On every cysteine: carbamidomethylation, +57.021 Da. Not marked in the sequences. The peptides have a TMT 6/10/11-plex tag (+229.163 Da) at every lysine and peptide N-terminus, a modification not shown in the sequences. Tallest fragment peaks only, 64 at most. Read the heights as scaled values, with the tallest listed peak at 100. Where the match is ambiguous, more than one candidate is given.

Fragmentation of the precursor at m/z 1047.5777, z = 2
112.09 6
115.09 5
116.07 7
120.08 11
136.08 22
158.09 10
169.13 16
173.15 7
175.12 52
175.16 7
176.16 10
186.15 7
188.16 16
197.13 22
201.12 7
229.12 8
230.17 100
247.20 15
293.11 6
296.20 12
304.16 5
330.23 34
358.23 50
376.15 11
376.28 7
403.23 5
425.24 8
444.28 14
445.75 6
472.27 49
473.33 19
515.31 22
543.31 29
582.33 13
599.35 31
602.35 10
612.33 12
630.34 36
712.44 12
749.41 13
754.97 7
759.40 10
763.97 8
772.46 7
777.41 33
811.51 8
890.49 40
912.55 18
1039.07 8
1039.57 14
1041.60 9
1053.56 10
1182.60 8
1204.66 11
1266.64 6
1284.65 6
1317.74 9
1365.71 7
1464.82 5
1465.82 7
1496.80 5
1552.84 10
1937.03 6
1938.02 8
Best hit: QNASFLYETVLPVVER
Certainty: high, 99%
Mods: only the fixed ones
Molecular formula: C93[13C]4H153N22[15N]O28
Calculated monoisotopic mass: 2093.1360 Da
Share of listed intensity explained: 81%
Bonds covered: 14 of 15
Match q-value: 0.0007
Neutral mass: 2093.141 Da
Residues whose order the peaks leave open: P12-V13
Peak assignments: cleaved tag = 230.17, y1 = 175.12, b1 = 358.23, b2 = 472.27, b6 = 890.49, b4 = 630.34, a1 = 330.23, b5 = 777.41, y5 = 599.35, b3 = 543.31, a3 = 515.31, imm Y = 136.08, int. PV = 197.13, y8 = 912.55, int. PV-CO = 169.13, a2 = 444.28, precursor-NH3^2 iso1 = 1039.57, y5-NH3 = 582.33, a5 = 749.41, b4-H2O = 612.33, y6 = 712.44, int. PVV = 296.20, y10 = 1204.66, imm F = 120.08, a4 = 602.35, b5-H2O = 759.40, y1-NH3 = 158.09, b7 = 1053.56, y11 = 1317.74, y9 = 1041.60, y7 = 811.51, precursor-NH3^2 = 1039.07, int. PVVE = 425.24, b8 = 1182.60, int. VE = 229.12, y12 iso1 = 1465.82, int. TV = 201.12, int. YE = 293.11, imm R-NH3 = 112.09, y3 = 403.23, y2 = 304.16, y12 = 1464.82

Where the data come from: Species of origin: Mus musculus. Sample details: strain: C57BL/6 background; material: tibialis anterior muscle; health: mixed: healthy and Duchenne muscular dystrophy models; time: 16 weeks of age; multiplexed genotypes: wild type, mdx, mdx52 (3 mice each); fraction: IEF fraction 57. Digestion was done with trypsin. Fragmentation was carried out by HCD, with Q Exactive as the instrument.